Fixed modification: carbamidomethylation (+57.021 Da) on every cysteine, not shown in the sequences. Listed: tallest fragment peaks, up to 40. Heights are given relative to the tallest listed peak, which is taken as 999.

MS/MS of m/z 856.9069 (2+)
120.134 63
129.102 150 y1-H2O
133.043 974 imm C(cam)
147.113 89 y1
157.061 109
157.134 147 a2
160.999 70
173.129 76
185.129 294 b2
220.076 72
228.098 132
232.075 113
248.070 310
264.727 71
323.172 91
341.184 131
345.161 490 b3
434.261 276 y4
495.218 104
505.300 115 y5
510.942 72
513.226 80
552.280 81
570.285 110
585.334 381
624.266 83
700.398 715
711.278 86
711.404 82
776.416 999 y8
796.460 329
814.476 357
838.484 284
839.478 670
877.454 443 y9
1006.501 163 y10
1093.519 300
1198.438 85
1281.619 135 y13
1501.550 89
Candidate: IACSSTSETPSSASTVK (firm, 99%)
Modifications: only the fixed ones | Molecular formula: C68H117N19O30S | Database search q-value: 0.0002 | Source protein: Leucine--tRNA ligase, mitochondrial (leu-5, P15181) | Protein positions: 758-774 | Organism: Neurospora crassa | Neutral mass: 1711.799 Da

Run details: Source organism: Neurospora crassa. The digesting enzyme was trypsin. Which instrument? Q Exactive.